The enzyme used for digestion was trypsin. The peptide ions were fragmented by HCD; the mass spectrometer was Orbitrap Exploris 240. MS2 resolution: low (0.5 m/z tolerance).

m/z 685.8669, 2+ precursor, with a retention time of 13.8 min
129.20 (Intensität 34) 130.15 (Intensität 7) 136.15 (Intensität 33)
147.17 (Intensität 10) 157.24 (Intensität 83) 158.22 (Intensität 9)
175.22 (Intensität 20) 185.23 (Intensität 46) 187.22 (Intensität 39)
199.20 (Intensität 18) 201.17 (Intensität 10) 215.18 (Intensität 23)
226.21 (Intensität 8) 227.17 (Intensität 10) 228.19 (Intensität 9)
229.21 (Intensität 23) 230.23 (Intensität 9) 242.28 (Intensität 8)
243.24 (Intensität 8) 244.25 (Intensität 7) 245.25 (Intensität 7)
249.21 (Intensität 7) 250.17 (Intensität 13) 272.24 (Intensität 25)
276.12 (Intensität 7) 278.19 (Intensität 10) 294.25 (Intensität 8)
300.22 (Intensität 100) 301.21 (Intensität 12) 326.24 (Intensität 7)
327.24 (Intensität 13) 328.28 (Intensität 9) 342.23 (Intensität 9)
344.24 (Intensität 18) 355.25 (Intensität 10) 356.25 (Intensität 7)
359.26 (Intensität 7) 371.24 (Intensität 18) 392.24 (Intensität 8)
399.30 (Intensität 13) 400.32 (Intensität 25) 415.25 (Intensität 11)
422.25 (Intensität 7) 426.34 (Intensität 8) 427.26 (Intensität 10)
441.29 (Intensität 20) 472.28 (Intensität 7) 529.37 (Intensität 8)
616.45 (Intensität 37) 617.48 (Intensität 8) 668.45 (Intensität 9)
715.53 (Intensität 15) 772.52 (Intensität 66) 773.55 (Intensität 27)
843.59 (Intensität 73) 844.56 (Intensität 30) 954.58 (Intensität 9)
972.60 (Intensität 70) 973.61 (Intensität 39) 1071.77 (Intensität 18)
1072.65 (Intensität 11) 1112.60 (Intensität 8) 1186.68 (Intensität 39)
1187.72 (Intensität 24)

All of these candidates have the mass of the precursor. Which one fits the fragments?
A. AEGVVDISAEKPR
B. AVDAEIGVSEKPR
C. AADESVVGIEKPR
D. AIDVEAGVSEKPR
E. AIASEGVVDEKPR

Option D, AIDVEAGVSEKPR.

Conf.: firm
Peak identities:
a2 157.24
y1 175.22
b2 185.23
y2 or a3 272.24
b3 300.22
a4 371.24
b4 399.30
y3 400.32
y8(2+) 422.25
y4 529.37
y5 616.45
y5 M+1 617.48
y6 715.53
y7 772.52
y7 M+1 773.55
y8 843.59
y8 M+1 844.56
y9-H2O 954.58
y9 972.60
y9 M+1 973.61
y10 1071.77
y10 M+1 1072.65
y11 1186.68
y11 M+1 1187.72